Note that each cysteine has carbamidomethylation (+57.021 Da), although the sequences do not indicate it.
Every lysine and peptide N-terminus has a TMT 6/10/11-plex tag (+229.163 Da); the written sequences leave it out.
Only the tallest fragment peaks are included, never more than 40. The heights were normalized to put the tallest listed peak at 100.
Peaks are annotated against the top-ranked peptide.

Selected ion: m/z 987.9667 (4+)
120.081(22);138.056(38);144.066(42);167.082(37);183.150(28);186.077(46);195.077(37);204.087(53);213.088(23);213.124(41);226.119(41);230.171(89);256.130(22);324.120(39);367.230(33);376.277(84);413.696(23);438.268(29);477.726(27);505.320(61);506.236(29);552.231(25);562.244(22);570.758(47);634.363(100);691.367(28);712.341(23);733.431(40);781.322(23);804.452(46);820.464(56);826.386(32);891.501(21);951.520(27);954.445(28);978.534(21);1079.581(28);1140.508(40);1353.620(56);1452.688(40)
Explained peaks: 376.277 = y1 +K, 505.320 = y2 +E, 634.363 = y3 +E, 733.431 = y4 +V, 820.464 = y5 +S, 891.501 = y6 +A, 978.534 = y7 +S, 1079.581 = y8 +T, 367.230 = b1 +H, 438.268 = b2 +A, 712.341 = b4 +CN, 826.386 = b5 +N, 413.696 = b5^2+, 954.445 = b6 +Q, 477.726 = b6^2+, 506.236 = b7^2+ +G, 1140.508 = b8 +E, 570.758 = b8^2+, 1353.620 = b10 +VN, 1452.688 = b11 +V, 562.244 = b8-NH3^2+, 230.171 = whole tag
Matches:
#1 HACNNQGEVNVPS[Phospho]PELDCPLLSETSASVEEK (80%)
#2 HACNNQGEVNVPSPELDCPLLS[Phospho]ETSASVEEK (15%)
Too few site-determining ions to place the modification firmly.

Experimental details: The specimen is from Mus musculus. Experimental condition: strain: C57BL/6J; material: pancreatic islets.